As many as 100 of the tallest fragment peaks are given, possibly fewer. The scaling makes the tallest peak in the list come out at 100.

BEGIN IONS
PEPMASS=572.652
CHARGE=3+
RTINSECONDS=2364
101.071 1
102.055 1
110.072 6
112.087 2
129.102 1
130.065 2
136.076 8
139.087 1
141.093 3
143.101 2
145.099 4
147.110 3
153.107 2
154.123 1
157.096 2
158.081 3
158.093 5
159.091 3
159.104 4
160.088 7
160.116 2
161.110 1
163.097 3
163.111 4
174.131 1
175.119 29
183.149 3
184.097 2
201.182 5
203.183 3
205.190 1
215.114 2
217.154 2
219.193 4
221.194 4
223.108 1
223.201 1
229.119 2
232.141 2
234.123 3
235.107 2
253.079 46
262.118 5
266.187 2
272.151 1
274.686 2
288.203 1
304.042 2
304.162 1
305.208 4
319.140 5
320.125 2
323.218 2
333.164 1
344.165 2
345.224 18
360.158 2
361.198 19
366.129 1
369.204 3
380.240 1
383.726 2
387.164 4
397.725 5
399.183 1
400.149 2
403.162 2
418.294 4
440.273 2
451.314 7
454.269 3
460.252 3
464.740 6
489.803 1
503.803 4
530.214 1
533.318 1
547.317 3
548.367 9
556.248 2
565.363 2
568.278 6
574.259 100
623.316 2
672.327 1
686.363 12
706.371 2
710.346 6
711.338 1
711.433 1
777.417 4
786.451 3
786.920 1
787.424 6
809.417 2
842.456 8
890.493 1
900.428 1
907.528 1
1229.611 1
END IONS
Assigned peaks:
  102.055 Imm-E
  112.087 Imm-R-NH3
  136.076 Imm-Y
  158.093 y1-NH3
  175.119 y1
  215.114 y2-NH3
  232.141 y2
  345.224 y3
  366.129 int. SYD
  397.725 b4++
  454.269 b5++
  460.252 y4
  503.803 b6++
  547.317 b7++
  623.316 y5
  686.363 b9++
  710.346 y6
  777.417 b4-NH3
  809.417 y7
  907.528 b5
Best candidate: (itraq8)-FRGELVSYDIGR (prob. 0.99)
Formula: C70[13C]7H122N21[15N]O22
Calculated mass: 1714.9309 Da
Explained intensity: 23%
From protein: Putative cysteine proteinase (C7M84_013855, A0A3R7QHX6)
Residues: 56-67
Residues the ladder does not order: F1-E4

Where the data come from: Sample species: Penaeus vannamei. Sample details: material: hepatopancreas; treatment: white spot syndrome virus infection; time: 12 h post infection. Proteins were subjected to digestion with trypsin. MS instrument: Q Exactive HF.